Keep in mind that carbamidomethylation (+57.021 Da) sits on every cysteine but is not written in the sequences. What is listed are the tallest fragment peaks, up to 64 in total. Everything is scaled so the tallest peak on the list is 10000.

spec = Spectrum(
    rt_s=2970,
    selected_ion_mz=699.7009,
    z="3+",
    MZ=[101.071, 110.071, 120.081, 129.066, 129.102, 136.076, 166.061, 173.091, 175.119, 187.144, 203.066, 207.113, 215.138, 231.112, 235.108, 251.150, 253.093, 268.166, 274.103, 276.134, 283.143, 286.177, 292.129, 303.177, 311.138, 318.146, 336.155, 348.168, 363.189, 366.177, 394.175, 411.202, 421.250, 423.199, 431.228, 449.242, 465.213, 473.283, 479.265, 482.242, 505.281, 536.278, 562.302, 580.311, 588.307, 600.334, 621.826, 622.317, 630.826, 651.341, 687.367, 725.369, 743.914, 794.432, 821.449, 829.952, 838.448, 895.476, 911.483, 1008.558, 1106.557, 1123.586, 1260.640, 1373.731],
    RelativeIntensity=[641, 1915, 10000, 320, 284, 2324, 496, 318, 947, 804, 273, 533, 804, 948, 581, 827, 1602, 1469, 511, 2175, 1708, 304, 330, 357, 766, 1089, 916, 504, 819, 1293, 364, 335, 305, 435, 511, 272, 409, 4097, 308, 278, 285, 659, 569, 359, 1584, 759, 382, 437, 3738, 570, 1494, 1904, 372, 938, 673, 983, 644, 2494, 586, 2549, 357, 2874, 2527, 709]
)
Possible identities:
#1 GAFYATIIHDLGLHDGIQR 99%
PTMs: none; Calculated mass: 2096.0803 Da; Precursor error: +0.3 ppm; Cleavages seen: 16 of 18; Measured neutral mass: 2096.081 Da
Marked peaks: a2 101.071 | immonium H 110.071 | immonium F 120.081 | b2 129.066 | immonium Y 136.076 | int. AT 173.091 | y1 175.119 | int. TI-CO 187.144 | int. YA-CO 207.113 | int. TI 215.138 | int. YA 235.108 | int. IH 251.150 | int. HD 253.093 | int. ATI-H2O 268.166 | b3 276.134 | int. FY-CO 283.143 | int. ATI 286.177 | y2 303.177 | int. FY 311.138 | int. YAT-H2O 318.146 | int. YAT 336.155 | y6 2+ 363.189 | int. IHD 366.177 | int. HDLG 423.199 | int. YATI 449.242 | y4 473.283 | y10 2+ 562.302 | y5 588.307 | y11-H2O 2+ 621.826 | y11-NH3 2+ 622.317 | y11 2+ 630.826 | y12 2+ 687.367 | y6 725.369 | y13 2+ 743.914 | y14 2+ 794.432 | y15 2+ 829.952 | y7 838.448 | y8 895.476 | y16 2+ 911.483 | y9 1008.558 | y10-NH3 1106.557 | y10 1123.586 | y11 1260.640 | y12 1373.731

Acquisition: Fragment ions were generated by HCD. Source: synthetic peptides.